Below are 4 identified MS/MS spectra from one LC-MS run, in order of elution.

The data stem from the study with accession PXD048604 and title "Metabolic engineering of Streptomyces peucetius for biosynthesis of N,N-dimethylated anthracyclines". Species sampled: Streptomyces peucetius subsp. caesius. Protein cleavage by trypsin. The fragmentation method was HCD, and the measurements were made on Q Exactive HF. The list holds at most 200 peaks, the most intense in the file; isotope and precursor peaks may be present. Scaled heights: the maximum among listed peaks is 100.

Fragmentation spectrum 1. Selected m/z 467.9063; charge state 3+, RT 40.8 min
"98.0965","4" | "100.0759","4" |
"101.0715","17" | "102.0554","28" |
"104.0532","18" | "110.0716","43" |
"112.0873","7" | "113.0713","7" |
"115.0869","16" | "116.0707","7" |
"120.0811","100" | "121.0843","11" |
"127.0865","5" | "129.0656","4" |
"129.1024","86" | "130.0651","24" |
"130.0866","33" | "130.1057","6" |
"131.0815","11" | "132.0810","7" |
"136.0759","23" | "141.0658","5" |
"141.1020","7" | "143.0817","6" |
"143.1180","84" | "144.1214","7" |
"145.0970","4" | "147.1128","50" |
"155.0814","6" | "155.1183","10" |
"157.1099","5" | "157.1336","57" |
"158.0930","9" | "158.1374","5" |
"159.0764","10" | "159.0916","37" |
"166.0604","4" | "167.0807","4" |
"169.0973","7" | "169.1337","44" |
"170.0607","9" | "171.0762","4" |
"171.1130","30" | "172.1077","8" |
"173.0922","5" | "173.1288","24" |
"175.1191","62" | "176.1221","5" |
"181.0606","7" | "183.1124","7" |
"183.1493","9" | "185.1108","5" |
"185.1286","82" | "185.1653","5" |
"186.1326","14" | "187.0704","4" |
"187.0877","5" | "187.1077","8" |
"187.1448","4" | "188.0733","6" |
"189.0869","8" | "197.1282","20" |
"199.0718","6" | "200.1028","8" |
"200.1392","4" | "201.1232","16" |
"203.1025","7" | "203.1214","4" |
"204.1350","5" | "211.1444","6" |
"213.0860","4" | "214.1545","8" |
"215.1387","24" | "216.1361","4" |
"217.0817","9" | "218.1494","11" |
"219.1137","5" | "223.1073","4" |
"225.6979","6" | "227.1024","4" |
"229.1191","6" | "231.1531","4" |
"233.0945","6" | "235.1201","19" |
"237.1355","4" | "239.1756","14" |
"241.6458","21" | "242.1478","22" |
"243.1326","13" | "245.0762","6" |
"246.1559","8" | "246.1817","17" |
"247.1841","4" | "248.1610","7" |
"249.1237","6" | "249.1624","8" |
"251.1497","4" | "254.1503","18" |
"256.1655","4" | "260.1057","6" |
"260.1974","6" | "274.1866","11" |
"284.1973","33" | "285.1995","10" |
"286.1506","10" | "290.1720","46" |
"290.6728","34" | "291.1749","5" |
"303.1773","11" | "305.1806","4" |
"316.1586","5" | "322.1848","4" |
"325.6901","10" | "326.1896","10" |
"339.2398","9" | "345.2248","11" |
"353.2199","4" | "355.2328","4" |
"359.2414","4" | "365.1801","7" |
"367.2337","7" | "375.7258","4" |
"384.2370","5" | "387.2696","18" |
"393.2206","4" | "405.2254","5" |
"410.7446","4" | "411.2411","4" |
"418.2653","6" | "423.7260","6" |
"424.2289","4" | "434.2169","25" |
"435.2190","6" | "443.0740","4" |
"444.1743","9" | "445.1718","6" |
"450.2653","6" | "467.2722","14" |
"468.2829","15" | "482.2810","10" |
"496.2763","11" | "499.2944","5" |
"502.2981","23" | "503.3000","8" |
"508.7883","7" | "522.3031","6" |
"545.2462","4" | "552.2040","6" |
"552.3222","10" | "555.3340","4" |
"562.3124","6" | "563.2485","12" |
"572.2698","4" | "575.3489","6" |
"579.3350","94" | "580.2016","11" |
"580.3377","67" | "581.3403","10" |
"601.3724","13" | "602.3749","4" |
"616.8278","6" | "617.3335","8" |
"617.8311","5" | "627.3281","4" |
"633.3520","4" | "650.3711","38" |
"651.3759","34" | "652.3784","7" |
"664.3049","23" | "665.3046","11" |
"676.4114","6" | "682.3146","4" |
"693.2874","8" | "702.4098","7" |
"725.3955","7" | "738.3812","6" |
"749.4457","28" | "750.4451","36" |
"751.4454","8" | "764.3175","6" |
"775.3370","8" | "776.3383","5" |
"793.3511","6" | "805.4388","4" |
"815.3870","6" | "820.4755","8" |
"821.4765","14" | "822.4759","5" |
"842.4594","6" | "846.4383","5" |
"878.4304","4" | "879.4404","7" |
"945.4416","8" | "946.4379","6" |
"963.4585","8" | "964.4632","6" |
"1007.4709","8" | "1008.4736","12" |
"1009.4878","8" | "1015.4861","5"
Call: IEPVGLETEMQR, probability 0.90
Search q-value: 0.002
Fragment annotation: y1 175.12 | imm. E 102.06 | y3 434.22 | a2 215.14 | y5 664.30 | imm. M 104.05 | imm. Q 101.07 | a5 468.28 | b2 243.13 | b5 496.28 | y5+i 665.30 | y2 303.18 | y2-17 286.15 | y1-17 158.09 | y8-18 945.44 | y8 963.46 | y6-18 775.34 | imm. R-17 112.09 | y6 793.35 | y3+i 435.22 | y8+i 964.46 | y8-18+i 946.44 | y1+i 176.12 | y1-18 157.11 | y6-18+i 776.34 | y4-18 545.25

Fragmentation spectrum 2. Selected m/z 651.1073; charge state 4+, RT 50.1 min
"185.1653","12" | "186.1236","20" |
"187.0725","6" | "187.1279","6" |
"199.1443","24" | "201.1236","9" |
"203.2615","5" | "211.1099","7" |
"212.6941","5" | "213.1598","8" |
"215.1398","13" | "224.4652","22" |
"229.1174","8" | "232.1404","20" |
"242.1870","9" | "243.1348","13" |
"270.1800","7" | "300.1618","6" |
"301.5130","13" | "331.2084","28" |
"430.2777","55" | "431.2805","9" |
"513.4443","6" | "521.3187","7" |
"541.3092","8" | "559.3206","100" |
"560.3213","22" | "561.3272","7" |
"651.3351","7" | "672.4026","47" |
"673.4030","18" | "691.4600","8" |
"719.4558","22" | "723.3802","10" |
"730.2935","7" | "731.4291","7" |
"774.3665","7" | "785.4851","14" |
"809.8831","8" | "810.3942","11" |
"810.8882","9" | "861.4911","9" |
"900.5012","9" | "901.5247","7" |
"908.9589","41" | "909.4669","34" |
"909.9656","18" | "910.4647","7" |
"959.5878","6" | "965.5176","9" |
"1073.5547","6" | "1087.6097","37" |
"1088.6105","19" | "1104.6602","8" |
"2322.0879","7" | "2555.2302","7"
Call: VVAPRPVPAAEKDDGGAADLLEVVGR, probability 0.90
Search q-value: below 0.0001
Fragment annotation: y5 559.32 | y4 430.28 | y6 672.40 | b19(2+) 908.96 | b11 1087.61 | b19(2+)+i 909.47 | y3 331.21 | b2 199.14 | b7 719.46 | y5+i 560.32 | y2 232.14 | b11+i 1088.61 | y6+i 673.40 | b19(2+)+2i 909.97 | y7 785.49 | internal LE-28 215.14 | internal LE 243.13 | b14(2+) 723.38 | y4+i 431.28 | b20(2+) 965.52 | internal DL-28 201.12 | a3 242.19 | y8 900.50 | y5-18 541.31 | internal DL 229.12 | a7 691.46 | b3 270.18 | b19(2+)+3i 910.46 | y5+2i 561.33 | internal AD 187.07

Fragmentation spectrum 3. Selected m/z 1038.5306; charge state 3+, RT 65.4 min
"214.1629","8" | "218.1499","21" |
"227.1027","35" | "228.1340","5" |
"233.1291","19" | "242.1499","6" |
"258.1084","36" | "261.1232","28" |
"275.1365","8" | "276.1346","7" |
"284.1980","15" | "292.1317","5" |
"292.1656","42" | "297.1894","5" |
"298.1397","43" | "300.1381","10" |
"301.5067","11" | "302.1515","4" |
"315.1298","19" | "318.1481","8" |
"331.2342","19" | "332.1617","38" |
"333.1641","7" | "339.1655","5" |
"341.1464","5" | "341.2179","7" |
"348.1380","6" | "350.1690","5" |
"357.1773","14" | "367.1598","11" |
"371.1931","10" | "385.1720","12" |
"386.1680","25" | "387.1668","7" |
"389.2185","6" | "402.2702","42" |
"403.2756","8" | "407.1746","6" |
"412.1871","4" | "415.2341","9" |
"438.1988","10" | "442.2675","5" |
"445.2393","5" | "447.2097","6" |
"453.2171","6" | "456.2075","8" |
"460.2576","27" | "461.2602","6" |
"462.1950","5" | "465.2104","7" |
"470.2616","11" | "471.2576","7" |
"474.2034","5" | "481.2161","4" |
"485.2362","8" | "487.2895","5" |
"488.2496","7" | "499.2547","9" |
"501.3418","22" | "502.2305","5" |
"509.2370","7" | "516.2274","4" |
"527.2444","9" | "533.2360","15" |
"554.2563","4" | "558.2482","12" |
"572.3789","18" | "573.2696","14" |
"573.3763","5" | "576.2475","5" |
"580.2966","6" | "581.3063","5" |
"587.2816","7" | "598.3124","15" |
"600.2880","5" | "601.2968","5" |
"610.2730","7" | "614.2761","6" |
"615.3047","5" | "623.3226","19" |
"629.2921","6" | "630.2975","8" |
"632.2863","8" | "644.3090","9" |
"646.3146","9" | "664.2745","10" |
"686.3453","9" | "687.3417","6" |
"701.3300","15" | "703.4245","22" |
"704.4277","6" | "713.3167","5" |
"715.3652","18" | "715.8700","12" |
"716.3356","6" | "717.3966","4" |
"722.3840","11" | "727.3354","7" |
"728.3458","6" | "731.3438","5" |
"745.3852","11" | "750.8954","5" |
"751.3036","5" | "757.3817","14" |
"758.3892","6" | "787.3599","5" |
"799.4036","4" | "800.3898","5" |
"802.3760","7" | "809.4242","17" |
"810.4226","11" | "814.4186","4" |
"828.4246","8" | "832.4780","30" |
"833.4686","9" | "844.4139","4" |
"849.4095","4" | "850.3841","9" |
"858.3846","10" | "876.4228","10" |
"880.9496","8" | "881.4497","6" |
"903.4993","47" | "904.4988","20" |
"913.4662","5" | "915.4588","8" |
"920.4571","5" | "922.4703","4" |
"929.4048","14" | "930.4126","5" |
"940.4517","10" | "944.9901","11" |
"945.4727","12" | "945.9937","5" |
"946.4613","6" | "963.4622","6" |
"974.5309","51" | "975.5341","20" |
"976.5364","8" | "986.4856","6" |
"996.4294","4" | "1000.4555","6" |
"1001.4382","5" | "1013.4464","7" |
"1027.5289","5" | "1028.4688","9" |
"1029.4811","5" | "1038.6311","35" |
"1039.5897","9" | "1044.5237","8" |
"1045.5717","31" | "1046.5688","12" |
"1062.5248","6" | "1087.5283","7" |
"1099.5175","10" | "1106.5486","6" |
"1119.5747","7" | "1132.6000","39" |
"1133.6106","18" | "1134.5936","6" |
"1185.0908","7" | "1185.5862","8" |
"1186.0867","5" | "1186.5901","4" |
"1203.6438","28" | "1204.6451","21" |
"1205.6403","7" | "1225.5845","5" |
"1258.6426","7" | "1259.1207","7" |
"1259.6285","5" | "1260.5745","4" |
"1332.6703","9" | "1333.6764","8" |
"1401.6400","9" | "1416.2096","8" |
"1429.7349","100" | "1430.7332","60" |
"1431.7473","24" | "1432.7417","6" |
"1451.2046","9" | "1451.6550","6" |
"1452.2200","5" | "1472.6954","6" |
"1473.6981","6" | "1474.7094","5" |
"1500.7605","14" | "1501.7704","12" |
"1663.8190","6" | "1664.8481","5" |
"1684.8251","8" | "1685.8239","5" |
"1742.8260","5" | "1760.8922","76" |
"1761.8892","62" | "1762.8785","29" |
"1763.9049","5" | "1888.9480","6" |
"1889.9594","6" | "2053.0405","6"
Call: IVAGEQFMSVYKPYAPEASAAAEMAVALAK, probability 0.99
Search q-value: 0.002
Fragment annotation: y15 1429.73 | y18 1760.89 | y18+i 1761.89 | y15+i 1430.73 | y10 974.53 | y9 903.50 | internal APE 298.14 | internal YK 292.17 | y4 402.27 | y12 1132.60 | internal PYA 332.16 | internal EQ 258.11 | internal PE 227.10 | y11 1045.57 | y18+2i 1762.88 | y13 1203.64 | internal PY 261.12 | internal KPYA 460.26 | internal AGEQ 386.17 | y15+2i 1431.75 | y5 501.34 | y7 703.42 | y2 218.15 | y13+i 1204.65 | y10+i 975.53 | y9+i 904.50 | internal PY-28 233.13 | y3 331.23 | internal GEQ 315.13 | y15(2+) 715.37 | y12+i 1133.61 | y6 572.38 | b3 284.20 | b6 598.31 | internal VAGE 357.18 | y16 1500.76 | internal PEAS 385.17 | y15(2+)+i 715.87 | y11+i 1046.57 | y16+i 1501.77 | b5 470.26 | b7 745.39 | y19(2+) 944.99 | internal MSV-18 300.14 | b8 876.42 | y28(2+) 1451.20 | y14 1332.67 | internal PEASAA 527.24 | y23(2+)+i 1185.59 | internal MSV 318.15 | b10-18 1044.52 | y10+2i 976.54 | internal PEASA 456.21 | y4+i 403.28 | y18(2+) 880.95 | y14+i 1333.68 | b15 1684.83 | internal PYA+i 333.16 | internal QF 276.13 | b4 341.22 | y22(2+) 1119.57 | y23(2+) 1185.09 | y24(2+) 1258.64 | y13+2i 1205.64 | b9 963.46 | internal KPYA+i 461.26 | y18(2+)+i 881.45 | y15+3i 1432.74 | y19 1888.95 | internal QFM 407.17 | internal PYAPEA 629.29 | internal YKP 389.22 | y19+i 1889.96 | internal AVA 242.15 | b10 1062.52 | y17 1663.82 | y7+i 704.43 | b16-18 1763.90 | y23(2+)+2i 1186.09 | internal SVY 350.17 | internal GEQF 462.20 | internal VAG 228.13 | b11 1225.58 | b15+i 1685.82 | a5 442.27 | y16(2+) 750.90 | y23(2+)+3i 1186.59 | internal MAV 302.15 | a7 717.40

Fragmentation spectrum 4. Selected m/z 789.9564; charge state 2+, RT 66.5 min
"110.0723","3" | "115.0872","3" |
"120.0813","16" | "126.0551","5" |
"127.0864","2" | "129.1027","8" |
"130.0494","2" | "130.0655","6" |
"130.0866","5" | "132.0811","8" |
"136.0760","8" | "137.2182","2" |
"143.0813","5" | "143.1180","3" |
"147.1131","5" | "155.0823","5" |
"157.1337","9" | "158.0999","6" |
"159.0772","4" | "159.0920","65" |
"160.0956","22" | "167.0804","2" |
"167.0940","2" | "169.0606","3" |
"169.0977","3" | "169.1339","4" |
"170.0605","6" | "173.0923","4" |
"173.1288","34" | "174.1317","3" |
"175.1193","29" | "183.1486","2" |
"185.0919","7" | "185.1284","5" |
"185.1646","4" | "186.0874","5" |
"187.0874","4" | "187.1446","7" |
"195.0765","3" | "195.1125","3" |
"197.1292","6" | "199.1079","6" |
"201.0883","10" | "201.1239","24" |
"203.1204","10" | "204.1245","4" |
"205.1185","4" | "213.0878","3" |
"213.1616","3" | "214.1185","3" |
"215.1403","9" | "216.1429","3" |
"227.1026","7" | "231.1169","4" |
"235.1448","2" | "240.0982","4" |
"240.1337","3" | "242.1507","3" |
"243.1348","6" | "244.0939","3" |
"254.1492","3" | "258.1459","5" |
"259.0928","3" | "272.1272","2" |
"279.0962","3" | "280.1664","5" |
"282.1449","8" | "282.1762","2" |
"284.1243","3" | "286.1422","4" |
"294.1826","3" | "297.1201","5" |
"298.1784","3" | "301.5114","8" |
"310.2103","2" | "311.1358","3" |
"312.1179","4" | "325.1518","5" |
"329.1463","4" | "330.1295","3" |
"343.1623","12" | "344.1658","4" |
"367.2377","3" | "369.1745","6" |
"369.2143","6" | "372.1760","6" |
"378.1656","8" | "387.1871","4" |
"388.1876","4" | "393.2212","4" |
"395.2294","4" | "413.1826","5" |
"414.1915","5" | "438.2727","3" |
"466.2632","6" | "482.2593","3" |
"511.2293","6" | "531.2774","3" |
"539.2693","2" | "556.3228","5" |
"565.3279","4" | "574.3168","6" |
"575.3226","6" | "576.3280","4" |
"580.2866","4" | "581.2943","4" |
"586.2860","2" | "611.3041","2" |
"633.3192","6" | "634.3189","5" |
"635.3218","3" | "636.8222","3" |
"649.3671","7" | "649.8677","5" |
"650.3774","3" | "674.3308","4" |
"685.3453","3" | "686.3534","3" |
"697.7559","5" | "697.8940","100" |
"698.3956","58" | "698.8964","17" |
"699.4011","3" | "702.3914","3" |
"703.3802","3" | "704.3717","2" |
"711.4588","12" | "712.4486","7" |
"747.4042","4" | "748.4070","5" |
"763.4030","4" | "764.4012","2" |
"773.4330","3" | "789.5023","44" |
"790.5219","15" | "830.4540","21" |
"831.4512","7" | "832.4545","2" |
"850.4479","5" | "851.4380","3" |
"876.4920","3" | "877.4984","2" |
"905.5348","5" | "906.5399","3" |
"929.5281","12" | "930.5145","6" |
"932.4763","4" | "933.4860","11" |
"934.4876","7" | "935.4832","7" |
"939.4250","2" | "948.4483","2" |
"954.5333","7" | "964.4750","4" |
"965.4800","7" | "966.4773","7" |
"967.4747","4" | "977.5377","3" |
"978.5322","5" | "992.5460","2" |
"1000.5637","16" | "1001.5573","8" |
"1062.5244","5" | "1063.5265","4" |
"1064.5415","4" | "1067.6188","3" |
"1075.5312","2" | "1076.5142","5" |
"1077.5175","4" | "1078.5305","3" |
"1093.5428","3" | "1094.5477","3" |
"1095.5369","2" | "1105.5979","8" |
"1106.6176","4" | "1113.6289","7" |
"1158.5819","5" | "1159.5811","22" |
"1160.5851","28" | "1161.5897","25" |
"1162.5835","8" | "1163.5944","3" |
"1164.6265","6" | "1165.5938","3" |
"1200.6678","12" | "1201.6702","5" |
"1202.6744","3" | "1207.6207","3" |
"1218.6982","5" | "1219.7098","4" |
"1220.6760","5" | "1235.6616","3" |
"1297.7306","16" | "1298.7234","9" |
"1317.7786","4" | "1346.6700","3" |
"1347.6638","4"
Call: ALPPSLAVGAWLLDR, probability 0.99
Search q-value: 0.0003
Fragment annotation: y13(2+) 697.89 | imm. W 159.09 | y13(2+)+i 698.40 | y1 175.12 | y7 830.45 | y13(2+)+2i 698.90 | y12 1297.73 | y9 1000.56 | y8 929.53 | y11 1200.67 | y12+i 1298.72 | a2 157.13 | internal PPS 282.14 | y7+i 831.45 | y12(2+) 649.37 | y10 1113.63 | b5 466.26 | internal PSLA 369.21 | y12(2+)+i 649.87 | b2 185.13 | internal PSL-18 280.17 | y11+i 1201.67 | internal LPPS 395.23 | y5 702.39 | y13(2+)+3i 699.40 | y11+2i 1202.67 | internal PSL 298.18 | a5 438.27 | y6 773.43 | y7+2i 832.45
Apparently also in the isolation window: AAAEAWTLALADAFR/2 at m/z 788.91, with b2 143.08 | b3 214.12 | b4 343.16 | y8 876.49 | y9 977.54